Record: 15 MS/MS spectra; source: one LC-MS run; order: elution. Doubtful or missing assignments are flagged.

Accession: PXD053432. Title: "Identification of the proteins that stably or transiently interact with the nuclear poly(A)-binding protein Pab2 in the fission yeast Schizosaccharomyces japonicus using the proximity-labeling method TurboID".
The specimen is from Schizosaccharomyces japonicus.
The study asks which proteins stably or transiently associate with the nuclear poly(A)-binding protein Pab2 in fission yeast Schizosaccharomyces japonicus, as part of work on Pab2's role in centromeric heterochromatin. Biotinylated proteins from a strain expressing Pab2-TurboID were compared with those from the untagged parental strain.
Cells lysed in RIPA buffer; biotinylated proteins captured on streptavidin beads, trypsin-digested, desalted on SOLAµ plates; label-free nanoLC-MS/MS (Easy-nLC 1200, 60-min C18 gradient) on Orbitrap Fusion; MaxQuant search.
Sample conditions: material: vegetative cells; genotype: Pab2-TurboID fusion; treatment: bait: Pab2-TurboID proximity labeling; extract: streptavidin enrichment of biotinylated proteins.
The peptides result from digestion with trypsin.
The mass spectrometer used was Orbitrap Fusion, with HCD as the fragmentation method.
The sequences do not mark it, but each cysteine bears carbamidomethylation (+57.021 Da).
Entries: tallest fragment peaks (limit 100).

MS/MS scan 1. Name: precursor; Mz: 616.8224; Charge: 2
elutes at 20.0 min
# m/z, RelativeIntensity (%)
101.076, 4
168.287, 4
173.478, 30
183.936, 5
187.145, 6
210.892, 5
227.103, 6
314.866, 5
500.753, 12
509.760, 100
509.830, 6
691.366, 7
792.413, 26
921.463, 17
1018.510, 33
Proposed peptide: LTPETTNESLK
Estimated confidence: 0.90
Other candidates: n/a
Backbone bonds with an ion: 4 of 10 | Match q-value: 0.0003 | Observed mass: 1231.630 Da | Residues the ladder does not order: L1-T2, T6-K11
Fragment matches: 691.366 (y6); 792.413 (y7); 921.463 (y8); 1018.510 (y9); 509.760 (y9++); 500.753 (y9-H2O++); 187.145 (a2); 227.103 (internal-PE)

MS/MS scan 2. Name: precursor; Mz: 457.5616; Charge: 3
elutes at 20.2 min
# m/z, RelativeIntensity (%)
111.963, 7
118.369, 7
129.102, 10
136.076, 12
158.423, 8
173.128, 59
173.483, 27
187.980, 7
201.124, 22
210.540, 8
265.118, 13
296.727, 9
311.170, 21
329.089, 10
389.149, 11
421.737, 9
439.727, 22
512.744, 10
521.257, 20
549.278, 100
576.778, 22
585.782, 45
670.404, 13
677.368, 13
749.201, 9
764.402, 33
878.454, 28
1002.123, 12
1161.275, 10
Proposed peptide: SLEYNSKPNYR
Estimated confidence: 0.99
Other candidates: n/a
Backbone bonds with an ion: 6 of 10 | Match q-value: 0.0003 | Observed mass: 1369.663 Da | Residues the ladder does not order: S1-L2, P8-R11
Fragment matches: 549.278 (y4); 677.368 (y5); 764.402 (y6); 878.454 (y7); 439.727 (y7++); 521.257 (y8++); 585.782 (y9++); 201.124 (b2); 512.744 (y8-NH3++); 576.778 (y9-H2O++); 173.128 (a2); 136.076 (imm(Y))

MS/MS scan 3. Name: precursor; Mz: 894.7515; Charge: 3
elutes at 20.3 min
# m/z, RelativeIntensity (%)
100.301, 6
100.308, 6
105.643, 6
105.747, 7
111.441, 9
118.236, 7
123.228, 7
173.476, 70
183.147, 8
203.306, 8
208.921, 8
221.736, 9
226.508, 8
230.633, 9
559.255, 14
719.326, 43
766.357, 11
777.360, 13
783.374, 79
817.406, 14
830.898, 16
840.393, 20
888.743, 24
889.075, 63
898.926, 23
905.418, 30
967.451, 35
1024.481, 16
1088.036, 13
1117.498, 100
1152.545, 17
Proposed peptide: YSQEQIHHQSAQKPDGANSTNWR
Estimated confidence: 0.90
Other candidates: n/a
Backbone bonds with an ion: 10 of 22 | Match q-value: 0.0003 | Observed mass: 2681.233 Da | Residues the ladder does not order: S2-Q3, Q5-I6, H8-Q9, S10-Q12, P14-D15, G16-A17, N18-R23
Fragment matches: 777.360 (y6); 905.418 (y8); 1117.498 (y10); 559.255 (y10++); 766.357 (y14++); 898.926 (y16++); 967.451 (y17++); 1088.036 (y19++); 1152.545 (y20++); 840.393 (y22+++); 719.326 (b12++); 783.374 (b13++); 888.743 (parent-H2O+++); 889.075 (parent-NH3+++)

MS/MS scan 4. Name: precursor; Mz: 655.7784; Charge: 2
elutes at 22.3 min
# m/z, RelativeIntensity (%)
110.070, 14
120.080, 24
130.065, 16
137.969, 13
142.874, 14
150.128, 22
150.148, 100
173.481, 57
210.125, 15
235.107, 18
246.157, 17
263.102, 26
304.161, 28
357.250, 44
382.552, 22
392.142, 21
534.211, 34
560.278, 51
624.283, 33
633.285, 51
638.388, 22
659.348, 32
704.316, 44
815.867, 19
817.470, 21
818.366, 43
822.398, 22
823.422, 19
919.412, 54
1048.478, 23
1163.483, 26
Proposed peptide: FDETNAVDDER
Estimated confidence: 0.99
Other candidates: n/a
Backbone bonds with an ion: 8 of 10 | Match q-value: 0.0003 | Observed mass: 1309.542 Da | Residues the ladder does not order: E10-R11
Fragment matches: 304.161 (y2); 534.211 (y4); 633.285 (y5); 704.316 (y6); 818.366 (y7); 919.412 (y8); 1163.483 (y10); 263.102 (b2); 392.142 (b3); 235.107 (a2); 120.080 (imm(F))

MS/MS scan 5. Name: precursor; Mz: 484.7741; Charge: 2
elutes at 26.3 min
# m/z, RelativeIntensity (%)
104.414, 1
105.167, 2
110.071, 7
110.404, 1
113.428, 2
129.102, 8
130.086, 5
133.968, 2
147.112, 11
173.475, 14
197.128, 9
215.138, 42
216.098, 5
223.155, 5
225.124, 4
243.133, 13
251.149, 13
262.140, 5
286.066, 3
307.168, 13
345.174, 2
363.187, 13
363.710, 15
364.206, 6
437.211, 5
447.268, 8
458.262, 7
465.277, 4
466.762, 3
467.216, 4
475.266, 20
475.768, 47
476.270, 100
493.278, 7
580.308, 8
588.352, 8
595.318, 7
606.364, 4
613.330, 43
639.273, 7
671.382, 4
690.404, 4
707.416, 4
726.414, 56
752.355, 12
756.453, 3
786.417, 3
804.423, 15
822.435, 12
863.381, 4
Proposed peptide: EILHLTDK
Estimated confidence: 0.99
Other candidates: n/a
Backbone bonds with an ion: 6 of 7 | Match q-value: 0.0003 | Observed mass: 967.534 Da | Residues the ladder does not order: E1-I2
Fragment matches: 147.112 (y1); 262.140 (y2); 363.187 (y3); 476.270 (y4); 613.330 (y5); 307.168 (y5++); 726.414 (y6); 363.710 (y6++); 243.133 (b2); 493.278 (b4); 606.364 (b5); 707.416 (b6); 822.435 (b7); 129.102 (y1-H2O); 130.086 (y1-NH3); 345.174 (y3-H2O); 458.262 (y4-H2O); 595.318 (y5-H2O); 225.124 (b2-H2O); 475.266 (b4-H2O); 588.352 (b5-H2O); 804.423 (b7-H2O); 215.138 (a2); 475.768 (parent-H2O++); 223.155 (internal-LH-CO); 251.149 (internal-LH); 110.071 (imm(H))

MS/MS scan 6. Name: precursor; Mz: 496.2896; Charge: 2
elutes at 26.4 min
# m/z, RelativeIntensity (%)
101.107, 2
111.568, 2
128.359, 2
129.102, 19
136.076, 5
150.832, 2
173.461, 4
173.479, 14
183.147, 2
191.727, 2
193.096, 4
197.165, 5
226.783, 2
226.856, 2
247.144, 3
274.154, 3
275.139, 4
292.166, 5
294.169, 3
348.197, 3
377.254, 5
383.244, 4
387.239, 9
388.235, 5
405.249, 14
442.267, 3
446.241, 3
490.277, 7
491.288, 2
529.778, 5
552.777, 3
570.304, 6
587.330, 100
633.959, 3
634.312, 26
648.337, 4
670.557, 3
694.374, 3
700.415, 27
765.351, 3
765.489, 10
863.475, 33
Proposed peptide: KYIPPFAR
Estimated confidence: 0.99
Other candidates: n/a
Backbone bonds with an ion: 4 of 7 | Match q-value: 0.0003 | Observed mass: 990.565 Da | Residues the ladder does not order: P5-R8
Fragment matches: 490.277 (y4); 587.330 (y5); 294.169 (y5++); 700.415 (y6); 863.475 (y7); 292.166 (b2); 405.249 (b3); 570.304 (y5-NH3); 274.154 (b2-H2O); 275.139 (b2-NH3); 387.239 (b3-H2O); 101.107 (a1); 377.254 (a3); 136.076 (imm(Y))

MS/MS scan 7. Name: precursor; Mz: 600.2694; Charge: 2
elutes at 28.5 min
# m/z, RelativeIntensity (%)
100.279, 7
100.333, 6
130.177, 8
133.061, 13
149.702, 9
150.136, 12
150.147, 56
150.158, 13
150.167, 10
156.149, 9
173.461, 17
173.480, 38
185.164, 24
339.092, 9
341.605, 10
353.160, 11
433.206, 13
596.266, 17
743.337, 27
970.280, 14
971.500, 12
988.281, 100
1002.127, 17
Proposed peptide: (+42.01)-SAQQFYGNDK
Estimated confidence: 0.90
Other candidates: n/a
Backbone bonds with an ion: 3 of 9 | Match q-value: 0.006 | Observed mass: 1198.524 Da | Residues the ladder does not order: S1-Q4, G7-K10
Fragment matches: 433.206 (y4); 596.266 (y5); 743.337 (y6)

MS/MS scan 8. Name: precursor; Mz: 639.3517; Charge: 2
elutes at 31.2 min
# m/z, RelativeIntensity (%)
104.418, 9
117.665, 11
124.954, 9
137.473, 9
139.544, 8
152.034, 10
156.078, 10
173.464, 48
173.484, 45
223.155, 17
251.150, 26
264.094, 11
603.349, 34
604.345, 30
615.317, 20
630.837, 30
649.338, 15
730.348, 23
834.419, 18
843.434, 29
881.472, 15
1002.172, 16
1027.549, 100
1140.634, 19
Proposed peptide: HLALIDAASNPR
Estimated confidence: 0.90
Other candidates: n/a
Backbone bonds with an ion: 5 of 11 | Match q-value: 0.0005 | Observed mass: 1276.689 Da | Residues the ladder does not order: A3-L4, A7-R12
Fragment matches: 615.317 (y6); 730.348 (y7); 843.434 (y8); 1027.549 (y10); 1140.634 (y11); 251.150 (b2); 223.155 (a2); 630.837 (parent-NH3++)

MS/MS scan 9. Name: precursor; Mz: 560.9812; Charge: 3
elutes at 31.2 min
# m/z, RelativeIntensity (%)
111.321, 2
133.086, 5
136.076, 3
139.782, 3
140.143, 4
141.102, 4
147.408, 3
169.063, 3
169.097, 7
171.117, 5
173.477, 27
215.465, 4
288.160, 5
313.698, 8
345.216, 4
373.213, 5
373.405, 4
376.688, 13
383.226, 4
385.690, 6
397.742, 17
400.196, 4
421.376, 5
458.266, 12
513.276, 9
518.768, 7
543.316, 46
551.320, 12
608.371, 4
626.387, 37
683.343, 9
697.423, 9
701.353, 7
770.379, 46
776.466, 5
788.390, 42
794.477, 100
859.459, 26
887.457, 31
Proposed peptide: RNEISTSVPAPIATPK
Estimated confidence: 0.99
Other candidates: n/a
Backbone bonds with an ion: 8 of 15 | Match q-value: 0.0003 | Observed mass: 1679.922 Da | Residues the ladder does not order: R1-E3, S5-T6, P11-A13, T14-K16
Fragment matches: 345.216 (y3); 626.387 (y6); 313.698 (y6++); 697.423 (y7); 794.477 (y8); 397.742 (y8++); 400.196 (b3); 513.276 (b4); 701.353 (b6); 788.390 (b7); 887.457 (b8); 608.371 (y6-H2O); 776.466 (y8-H2O); 683.343 (b6-H2O); 770.379 (b7-H2O); 385.690 (b7-H2O++); 859.459 (a8); 141.102 (internal-PA-CO); 169.097 (internal-PA); 383.226 (internal-PIAT); 551.320 (internal-PAPIAT)

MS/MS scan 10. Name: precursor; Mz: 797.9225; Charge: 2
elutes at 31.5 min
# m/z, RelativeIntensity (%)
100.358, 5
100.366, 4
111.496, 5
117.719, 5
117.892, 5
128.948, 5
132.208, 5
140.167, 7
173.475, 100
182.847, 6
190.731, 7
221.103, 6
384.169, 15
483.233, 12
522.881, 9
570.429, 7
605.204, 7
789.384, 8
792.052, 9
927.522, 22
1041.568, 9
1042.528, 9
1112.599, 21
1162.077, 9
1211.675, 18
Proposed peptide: M(+15.99)HVVANPTAAEVLAR
Estimated confidence: 0.90
Other candidates: n/a
Backbone bonds with an ion: 4 of 14 | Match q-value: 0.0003 | Observed mass: 1593.830 Da | Residues the ladder does not order: M1-V3, P7-R15
Fragment matches: 927.522 (y9); 1041.568 (y10); 1112.599 (y11); 1211.675 (y12); 384.169 (b3); 483.233 (b4); 221.103 (b2-CH4SO)

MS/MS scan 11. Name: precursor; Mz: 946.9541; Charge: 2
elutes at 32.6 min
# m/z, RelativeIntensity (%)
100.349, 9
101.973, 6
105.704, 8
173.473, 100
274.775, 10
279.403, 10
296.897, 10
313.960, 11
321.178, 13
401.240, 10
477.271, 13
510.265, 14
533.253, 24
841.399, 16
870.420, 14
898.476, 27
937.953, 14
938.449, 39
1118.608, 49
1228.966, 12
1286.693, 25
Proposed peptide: ESEKPTGFFHSIPDSSK
Estimated confidence: 0.60
Other candidates: something else [0.40]
Observed mass: 1891.894 Da
Fragment matches: 321.178 (y3); 533.253 (y5); 870.420 (y8); 937.953 (parent-H2O++); 938.449 (parent-NH3++)

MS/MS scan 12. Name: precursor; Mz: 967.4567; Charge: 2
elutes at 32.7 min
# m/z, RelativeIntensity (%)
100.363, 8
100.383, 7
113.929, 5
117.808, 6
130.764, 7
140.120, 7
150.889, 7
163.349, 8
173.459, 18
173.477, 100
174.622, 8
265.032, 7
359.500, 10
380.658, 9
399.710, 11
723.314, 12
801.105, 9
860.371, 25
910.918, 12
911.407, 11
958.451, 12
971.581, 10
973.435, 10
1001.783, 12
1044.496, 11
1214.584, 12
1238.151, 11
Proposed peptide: IGYEQEGLAIHTESACR
Estimated confidence: 0.90
Other candidates: n/a
Backbone bonds with an ion: 5 of 16 | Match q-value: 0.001 | Observed mass: 1932.899 Da | Residues the ladder does not order: G2-E6, G7-L8, A9-I10, T12-R17
Fragment matches: 723.314 (y6); 860.371 (y7); 1044.496 (y9); 1214.584 (y11); 910.918 (y16++); 958.451 (parent-H2O++)

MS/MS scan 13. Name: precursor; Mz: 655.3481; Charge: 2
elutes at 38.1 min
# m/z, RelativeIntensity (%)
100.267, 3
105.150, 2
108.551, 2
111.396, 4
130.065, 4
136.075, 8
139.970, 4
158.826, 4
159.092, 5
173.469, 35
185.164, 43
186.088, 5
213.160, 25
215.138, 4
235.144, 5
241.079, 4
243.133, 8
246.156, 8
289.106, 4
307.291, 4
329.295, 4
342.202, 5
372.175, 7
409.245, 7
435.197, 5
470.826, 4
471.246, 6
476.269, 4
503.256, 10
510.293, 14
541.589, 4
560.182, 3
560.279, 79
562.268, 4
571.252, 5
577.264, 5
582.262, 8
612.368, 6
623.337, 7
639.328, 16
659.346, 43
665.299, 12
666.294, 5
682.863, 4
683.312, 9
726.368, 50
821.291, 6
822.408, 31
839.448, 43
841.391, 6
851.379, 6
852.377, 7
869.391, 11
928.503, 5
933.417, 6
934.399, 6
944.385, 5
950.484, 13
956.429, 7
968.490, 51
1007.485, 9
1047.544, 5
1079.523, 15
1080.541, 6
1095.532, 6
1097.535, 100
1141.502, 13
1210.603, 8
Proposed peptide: VLEELSETYVK
Estimated confidence: 0.99
Other candidates: n/a
Backbone bonds with an ion: 8 of 10 | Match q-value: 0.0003 | Observed mass: 1308.682 Da | Residues the ladder does not order: Y9-K11
Fragment matches: 409.245 (y3); 510.293 (y4); 639.328 (y5); 726.368 (y6); 839.448 (y7); 968.490 (y8); 1097.535 (y9); 1210.603 (y10); 213.160 (b2); 342.202 (b3); 471.246 (b4); 950.484 (y8-H2O); 1079.523 (y9-H2O); 185.164 (a2); 215.138 (internal-LE-CO); 243.133 (internal-LE); 372.175 (internal-LEE); 136.075 (imm(Y))
Another precursor seems to contribute: NAHSATTWSGQYVGGAEAR, 3+, precursor 654.97. Ions: 186.088 (b2); 246.156 (y2); 503.256 (y5); 560.279 (y6); 582.262 (b6); 659.346 (y7); 683.312 (b7); 822.408 (y8); 869.391 (b8); 1007.485 (y10); 1141.502 (b11)

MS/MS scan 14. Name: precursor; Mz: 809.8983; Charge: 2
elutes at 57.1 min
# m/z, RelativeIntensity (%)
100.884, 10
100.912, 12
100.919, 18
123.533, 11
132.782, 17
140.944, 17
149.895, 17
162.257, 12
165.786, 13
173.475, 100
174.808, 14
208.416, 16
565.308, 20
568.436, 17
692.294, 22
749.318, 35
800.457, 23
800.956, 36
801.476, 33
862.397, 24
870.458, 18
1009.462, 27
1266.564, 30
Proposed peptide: GPVVEQFLGDWESR
Estimated confidence: 0.90
Other candidates: n/a
Backbone bonds with an ion: 5 of 13 | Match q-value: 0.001 | Observed mass: 1617.782 Da | Residues the ladder does not order: G1-V4, E5-Q6, D10-R14
Fragment matches: 692.294 (y5); 749.318 (y6); 862.397 (y7); 1009.462 (y8); 1266.564 (y10); 870.458 (b8)

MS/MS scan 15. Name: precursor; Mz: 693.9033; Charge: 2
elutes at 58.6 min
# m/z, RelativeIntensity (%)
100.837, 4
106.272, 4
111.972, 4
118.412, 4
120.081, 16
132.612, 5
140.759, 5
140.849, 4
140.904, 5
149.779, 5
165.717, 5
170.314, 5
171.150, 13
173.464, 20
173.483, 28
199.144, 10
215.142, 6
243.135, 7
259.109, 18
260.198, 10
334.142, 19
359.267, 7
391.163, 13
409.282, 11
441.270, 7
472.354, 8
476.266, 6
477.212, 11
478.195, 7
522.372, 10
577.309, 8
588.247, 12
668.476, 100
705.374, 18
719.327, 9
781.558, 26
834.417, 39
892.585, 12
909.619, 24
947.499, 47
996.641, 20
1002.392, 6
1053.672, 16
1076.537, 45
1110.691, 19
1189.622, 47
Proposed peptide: (+42.01)-SFGGSQIPVIVLK
Estimated confidence: 0.99
Other candidates: n/a
Backbone bonds with an ion: 9 of 12 | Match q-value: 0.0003 | Observed mass: 1385.792 Da | Residues the ladder does not order: S1-F2, P8-V9, L12-K13
Fragment matches: 260.198 (y2); 359.267 (y3); 472.354 (y4); 668.476 (y6); 781.558 (y7); 909.619 (y8); 996.641 (y9); 1053.672 (y10); 1110.691 (y11); 334.142 (b3); 391.163 (b4); 478.195 (b5); 892.585 (y8-NH3); 259.109 (b2-H2O); 588.247 (b6-H2O); 409.282 (internal-PVIV); 120.081 (imm(F))
Another precursor seems to contribute: VVLEIEQTFGPR, 2+, precursor 694.38. Ions: 199.144 (b2); 441.270 (b4); 476.266 (y4); 577.309 (y5); 705.374 (y6); 834.417 (y7); 947.499 (y8); 1076.537 (y9); 1189.622 (y10)